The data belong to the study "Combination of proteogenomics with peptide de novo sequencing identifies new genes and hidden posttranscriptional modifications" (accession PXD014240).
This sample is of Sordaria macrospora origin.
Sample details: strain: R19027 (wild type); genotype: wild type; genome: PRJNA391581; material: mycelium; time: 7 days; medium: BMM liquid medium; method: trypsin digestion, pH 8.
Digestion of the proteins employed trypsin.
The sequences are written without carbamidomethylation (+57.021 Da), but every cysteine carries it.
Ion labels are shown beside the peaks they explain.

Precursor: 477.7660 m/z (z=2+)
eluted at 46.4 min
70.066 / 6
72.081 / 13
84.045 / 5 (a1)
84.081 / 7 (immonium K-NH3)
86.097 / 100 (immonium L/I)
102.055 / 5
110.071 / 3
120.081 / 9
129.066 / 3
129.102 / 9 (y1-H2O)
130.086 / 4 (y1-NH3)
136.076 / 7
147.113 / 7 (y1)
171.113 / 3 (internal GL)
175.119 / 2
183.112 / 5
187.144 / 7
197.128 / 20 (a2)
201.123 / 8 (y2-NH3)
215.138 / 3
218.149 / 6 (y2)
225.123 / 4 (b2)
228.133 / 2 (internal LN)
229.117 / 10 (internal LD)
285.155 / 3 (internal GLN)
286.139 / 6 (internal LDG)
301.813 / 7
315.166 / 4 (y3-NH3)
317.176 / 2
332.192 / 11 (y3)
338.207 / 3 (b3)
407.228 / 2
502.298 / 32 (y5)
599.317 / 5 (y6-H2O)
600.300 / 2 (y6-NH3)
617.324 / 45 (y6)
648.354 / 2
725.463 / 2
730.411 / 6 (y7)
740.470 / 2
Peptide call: (pyro)-QILDGLNAK
Match probability: 99%
Chemical formula: C42H71N11O14
Precursor mass error: -0.8 ppm
Share of listed intensity explained: 79%
Cleavages seen: 6 of 8